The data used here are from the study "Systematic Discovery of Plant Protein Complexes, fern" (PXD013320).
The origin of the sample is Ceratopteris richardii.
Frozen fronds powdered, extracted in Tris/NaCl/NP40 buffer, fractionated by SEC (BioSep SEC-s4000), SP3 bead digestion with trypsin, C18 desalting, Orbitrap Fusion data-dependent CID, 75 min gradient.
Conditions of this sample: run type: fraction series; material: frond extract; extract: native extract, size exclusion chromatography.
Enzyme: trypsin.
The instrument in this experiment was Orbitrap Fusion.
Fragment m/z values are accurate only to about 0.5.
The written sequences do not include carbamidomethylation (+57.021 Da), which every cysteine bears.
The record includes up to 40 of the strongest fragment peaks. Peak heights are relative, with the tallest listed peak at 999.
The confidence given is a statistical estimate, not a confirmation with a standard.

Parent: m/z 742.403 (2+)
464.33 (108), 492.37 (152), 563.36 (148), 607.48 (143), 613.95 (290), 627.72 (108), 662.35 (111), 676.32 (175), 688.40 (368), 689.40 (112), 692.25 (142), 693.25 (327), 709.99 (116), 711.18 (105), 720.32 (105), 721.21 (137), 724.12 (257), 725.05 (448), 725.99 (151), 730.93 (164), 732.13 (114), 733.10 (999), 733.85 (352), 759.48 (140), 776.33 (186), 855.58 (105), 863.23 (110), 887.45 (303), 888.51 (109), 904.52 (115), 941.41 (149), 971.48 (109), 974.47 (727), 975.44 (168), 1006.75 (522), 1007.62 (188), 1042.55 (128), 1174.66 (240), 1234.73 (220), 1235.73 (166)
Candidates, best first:
- VPLSISGAAPLDSEK (near certain, 99%)
Mods: none; Theoretical neutral mass: 1482.7930 Da; Intensity explained: 49%; Backbone bonds with an ion: 7 of 14; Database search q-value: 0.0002; From protein: Sucrose-phosphate synthase (KP509_18G044300, A0A8T2SQR9)
Assignments: 733.10: precursor-H2O^2+ | 974.47: y10 | 1006.75: b11 | 688.40: y6 | 693.25: y14^2+ | 887.45: y9 | 1174.66: y12 | 1007.62: b11 isotope | 975.44: y10 isotope | 492.37: b5-H2O | 759.48: y7 | 689.40: y6 isotope | 888.51: y9 isotope